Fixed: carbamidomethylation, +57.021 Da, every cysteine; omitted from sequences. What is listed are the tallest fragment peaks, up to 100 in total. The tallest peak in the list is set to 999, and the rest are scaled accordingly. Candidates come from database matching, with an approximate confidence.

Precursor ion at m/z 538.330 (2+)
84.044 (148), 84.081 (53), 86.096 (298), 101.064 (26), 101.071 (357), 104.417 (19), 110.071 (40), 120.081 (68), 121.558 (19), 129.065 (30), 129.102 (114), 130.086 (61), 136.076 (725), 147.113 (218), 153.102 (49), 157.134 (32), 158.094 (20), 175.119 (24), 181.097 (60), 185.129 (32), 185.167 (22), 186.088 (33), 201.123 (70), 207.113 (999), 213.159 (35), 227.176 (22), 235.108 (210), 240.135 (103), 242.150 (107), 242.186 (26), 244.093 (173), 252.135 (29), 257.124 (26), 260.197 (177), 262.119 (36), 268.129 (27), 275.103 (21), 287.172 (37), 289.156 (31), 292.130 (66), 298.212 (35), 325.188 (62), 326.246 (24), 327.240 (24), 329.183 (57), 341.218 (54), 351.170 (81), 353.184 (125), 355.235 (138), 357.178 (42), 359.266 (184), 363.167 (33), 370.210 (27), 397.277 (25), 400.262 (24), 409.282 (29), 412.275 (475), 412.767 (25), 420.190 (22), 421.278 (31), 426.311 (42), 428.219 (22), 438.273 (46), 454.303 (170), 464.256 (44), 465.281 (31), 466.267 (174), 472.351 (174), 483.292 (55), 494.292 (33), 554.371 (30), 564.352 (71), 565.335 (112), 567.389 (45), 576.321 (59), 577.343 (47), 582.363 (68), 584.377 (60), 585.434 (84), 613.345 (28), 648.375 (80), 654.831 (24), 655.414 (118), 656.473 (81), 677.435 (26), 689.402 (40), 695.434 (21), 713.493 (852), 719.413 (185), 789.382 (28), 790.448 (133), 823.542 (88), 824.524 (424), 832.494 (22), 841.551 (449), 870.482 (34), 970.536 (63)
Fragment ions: 84.044 (imm(Q-NH3)), 84.081 (imm(K-NH3)), 86.096 (imm(L/I)), 101.071 (imm(Q)), 129.065 (int. GA), 129.102 (y1-H2O), 130.086 (y1-NH3), 136.076 (imm(Y)), 147.113 (y1), 157.134 (int. AL-CO), 158.094 (int. QG-CO), 185.129 (int. AL), 185.167 (int. LV-CO), 186.088 (int. QG), 207.113 (a2), 213.159 (int. LV), 227.176 (int. LL), 235.108 (b2), 242.150 (int. GAL), 242.186 (y2-H2O), 257.124 (int. QGA), 260.197 (y2), 292.130 (int. YQ), 298.212 (int. ALL), 326.246 (int. LLV), 355.235 (int. GALL), 359.266 (y3), 363.167 (b3), 370.210 (int. QGAL), 412.767 (y8-NH3^2), 420.190 (b4), 421.278 (y8^2), 472.351 (y4), 585.434 (y5), 656.473 (y6), 713.493 (y7), 824.524 (y8-NH3), 841.551 (y8)
Match: AYQGALLVIK
Assignment confidence: 0.99
Modifications: none; Chemical formula: C51H86N12O13; Calculated monoisotopic mass: 1074.6437 Da; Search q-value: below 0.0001; Species: Toxoplasma gondii

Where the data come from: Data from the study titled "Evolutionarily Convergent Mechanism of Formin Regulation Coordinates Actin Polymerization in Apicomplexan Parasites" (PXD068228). Species of origin: Toxoplasma gondii ME49. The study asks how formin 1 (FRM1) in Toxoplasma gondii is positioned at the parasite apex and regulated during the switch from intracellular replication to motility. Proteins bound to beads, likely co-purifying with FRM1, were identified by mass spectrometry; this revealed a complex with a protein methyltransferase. Experimental condition: strain: ME49; extract: in-gel tryptic digest. Proteolytic enzyme: trypsin. Instrument = Orbitrap Eclipse.